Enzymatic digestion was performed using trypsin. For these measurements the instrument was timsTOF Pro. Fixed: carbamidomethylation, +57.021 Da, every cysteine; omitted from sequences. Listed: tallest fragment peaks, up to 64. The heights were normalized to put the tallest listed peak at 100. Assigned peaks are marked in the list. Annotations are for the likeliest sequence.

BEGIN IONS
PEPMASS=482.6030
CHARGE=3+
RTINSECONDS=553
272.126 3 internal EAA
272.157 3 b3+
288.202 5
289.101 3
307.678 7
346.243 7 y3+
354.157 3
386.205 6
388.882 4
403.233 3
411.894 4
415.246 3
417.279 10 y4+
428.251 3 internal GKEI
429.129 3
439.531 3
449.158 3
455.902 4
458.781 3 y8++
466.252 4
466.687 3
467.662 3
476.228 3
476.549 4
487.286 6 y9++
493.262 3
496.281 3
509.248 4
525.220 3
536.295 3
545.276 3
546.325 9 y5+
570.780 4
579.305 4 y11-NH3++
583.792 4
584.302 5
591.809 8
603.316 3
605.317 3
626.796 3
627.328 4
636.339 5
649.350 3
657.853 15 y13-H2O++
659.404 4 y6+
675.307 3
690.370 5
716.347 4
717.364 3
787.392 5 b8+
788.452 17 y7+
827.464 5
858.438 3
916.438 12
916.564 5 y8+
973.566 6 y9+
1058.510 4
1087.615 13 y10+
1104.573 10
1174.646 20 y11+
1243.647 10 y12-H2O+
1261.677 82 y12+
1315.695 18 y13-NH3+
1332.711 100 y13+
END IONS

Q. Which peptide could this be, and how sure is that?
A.
1) IASSNGKEIEAAKK	0.99

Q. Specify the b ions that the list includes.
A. b3 and b8.

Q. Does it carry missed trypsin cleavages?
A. 2: after K7 and K13.

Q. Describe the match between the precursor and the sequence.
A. The mass error is -1.0 ppm, as the calculated m/z is 482.6035.